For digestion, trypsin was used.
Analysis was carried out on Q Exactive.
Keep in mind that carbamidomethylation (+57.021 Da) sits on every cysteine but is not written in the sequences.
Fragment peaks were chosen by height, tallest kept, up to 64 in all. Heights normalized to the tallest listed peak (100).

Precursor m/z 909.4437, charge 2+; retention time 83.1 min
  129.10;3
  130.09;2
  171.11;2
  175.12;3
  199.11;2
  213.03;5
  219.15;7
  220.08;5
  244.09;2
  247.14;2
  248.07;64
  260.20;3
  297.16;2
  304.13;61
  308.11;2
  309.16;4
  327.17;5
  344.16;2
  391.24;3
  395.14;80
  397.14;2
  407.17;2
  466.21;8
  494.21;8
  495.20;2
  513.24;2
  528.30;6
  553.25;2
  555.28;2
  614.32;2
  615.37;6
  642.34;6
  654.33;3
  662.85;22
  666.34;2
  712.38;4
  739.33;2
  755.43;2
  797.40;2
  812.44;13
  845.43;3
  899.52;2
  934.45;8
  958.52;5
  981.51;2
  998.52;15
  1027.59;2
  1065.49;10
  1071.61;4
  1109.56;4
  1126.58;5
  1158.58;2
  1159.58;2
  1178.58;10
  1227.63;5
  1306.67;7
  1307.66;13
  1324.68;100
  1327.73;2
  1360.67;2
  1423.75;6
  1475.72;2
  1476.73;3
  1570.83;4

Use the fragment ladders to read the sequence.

In neutral form, the 2+ precursor at m/z 909.4437 has a mass of 1816.873 Da.

y fragments, read from the C-terminus, starting with one water and one proton (19.018):
y2 260.20: +241.18 = perhaps K + L/I (order unknown)
y3 391.24: +131.04 = M
y4 528.30: +137.06 = H
y5 642.34: +114.04 = N
y6 755.43: +113.09 = L/I
y7 812.44: +57.01 = G
y8 998.52: +186.08 = W
y9 1126.58: +128.06 = Q
y10 1227.63: +101.05 = T
y11 1324.68: +97.05 = P
y12 1423.75: +99.07 = V
y13 1570.83: +147.08 = F
Gap between the last y ion and the whole peptide (MH+): 247.05 = perhaps C(+57.02) + S (order unknown)

b ladder, read from the N-terminal end, beginning with a proton (1.007):
b2 248.07: +247.06 = perhaps C(+57.02) + S (order unknown)
b3 395.14: +147.07 = F
b4 494.21: +99.07 = V

These singly charged ions give only part of the sequence: [gap 247.06]FVPTQWGLNHM[gap 241.18]. Mass does not tell L from I, so L stands for either.

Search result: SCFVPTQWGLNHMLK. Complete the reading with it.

SC[Carbamidomethyl] weighs 247.063, for the gap of 247.06.
LK weighs 241.179, for the gap of 241.18.
The peptide's calculated mass is 1816.875 Da.

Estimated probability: 0.99
Fragment assignments: 129.10 y1-H2O, 130.09 y1-NH3, 171.11 int GL, 199.11 int PT, 219.15 int FV-CO, 220.08 a2, 247.14 int FV, 248.07 b2, 260.20 y2, 308.11 int CF, 309.16 int PTQ-H2O, 327.17 int PTQ, 391.24 y3, 395.14 b3, 407.17 int CFV, 466.21 a4, 494.21 b4, 513.24 int PTQW, 528.30 y4, 555.28 y9-NH3²⁺, 614.32 y10²⁺, 642.34 y5, 654.33 y11-NH3²⁺, 662.85 y11²⁺, 712.38 y12²⁺, 755.43 y6, 812.44 y7, 981.51 y8-NH3, 998.52 y8, 1109.56 y9-NH3, 1126.58 y9, 1227.63 y10, 1306.67 y11-H2O, 1307.66 y11-NH3, 1324.68 y11, 1423.75 y12, 1570.83 y13